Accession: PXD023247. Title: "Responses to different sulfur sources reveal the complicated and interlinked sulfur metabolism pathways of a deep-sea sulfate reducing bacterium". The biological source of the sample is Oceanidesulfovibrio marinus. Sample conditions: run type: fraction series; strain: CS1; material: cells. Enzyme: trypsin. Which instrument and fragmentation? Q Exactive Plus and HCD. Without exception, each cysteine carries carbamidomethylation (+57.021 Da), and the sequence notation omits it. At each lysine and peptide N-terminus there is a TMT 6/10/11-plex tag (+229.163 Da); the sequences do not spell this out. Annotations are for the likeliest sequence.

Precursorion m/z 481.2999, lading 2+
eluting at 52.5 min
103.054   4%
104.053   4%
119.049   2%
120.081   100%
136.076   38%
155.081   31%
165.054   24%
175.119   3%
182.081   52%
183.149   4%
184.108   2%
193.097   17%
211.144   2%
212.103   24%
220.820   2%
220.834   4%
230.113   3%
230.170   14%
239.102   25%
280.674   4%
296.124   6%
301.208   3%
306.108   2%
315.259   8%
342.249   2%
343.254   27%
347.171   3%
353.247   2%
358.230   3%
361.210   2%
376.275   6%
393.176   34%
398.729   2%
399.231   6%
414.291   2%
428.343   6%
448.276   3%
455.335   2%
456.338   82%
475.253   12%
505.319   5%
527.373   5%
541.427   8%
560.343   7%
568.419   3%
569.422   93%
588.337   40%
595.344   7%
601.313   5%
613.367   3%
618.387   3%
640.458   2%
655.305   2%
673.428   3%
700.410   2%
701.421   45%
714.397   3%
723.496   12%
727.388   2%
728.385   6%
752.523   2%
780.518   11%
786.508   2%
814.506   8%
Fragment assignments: b3 (569.422), b2 (456.338), y1 (182.081), imm(Y) (136.076), y4 (393.176), PG internal (155.081), b1 (343.254), y2 (239.102), PGG internal (212.103), whole tag (230.170), b5 (723.496), b6 (780.518), a3 (541.427), a1 (315.259), y3 (296.124), a2 (428.343), LP-CO internal (183.149), a6 (752.523), LP internal (211.144)
Best candidate: LLLPGGY (0.99)
Mods: only the fixed ones | Calculated mass: 960.5847 Da | Error: +0.6 ppm | Intensity explained: 57% | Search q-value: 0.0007 | Neutral mass: 960.585 Da | Peptide ends: one end was not made by the enzyme | Order not shown by the fragments: none